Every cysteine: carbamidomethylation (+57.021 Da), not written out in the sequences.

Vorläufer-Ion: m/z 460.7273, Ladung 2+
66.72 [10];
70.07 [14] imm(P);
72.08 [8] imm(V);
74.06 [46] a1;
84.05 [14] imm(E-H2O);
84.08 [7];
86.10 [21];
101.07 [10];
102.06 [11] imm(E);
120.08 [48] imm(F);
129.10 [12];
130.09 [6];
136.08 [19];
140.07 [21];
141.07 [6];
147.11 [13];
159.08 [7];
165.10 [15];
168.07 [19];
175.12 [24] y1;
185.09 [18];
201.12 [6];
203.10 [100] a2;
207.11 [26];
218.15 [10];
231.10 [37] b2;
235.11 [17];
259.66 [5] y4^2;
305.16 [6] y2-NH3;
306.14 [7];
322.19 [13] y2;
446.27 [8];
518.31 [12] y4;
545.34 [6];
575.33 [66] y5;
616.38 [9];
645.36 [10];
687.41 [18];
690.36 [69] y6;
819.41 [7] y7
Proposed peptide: TEDGPVFR
Conf.: 99%
Calculated monoisotopic mass: 919.4399 Da | Mass error: +0.1 ppm | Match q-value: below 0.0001 | Protein match: DUF4139 domain-containing protein (MXAN_0657, Q1DEJ8) | Position in protein: 464-471 | Organism: Myxococcus xanthus | Residues the ladder does not order: P5-V6
Probably mixed in: AYAAVATVR (2+), giving 235.11 = b2; 306.14 = b3; 446.27 = y4; 545.34 = y5; 616.38 = y6; 687.41 = y7

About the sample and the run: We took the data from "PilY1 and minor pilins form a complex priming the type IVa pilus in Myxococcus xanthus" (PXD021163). Sample source (organism): Myxococcus xanthus DK 1622. The protease used was trypsin. MS instrument: Q Exactive.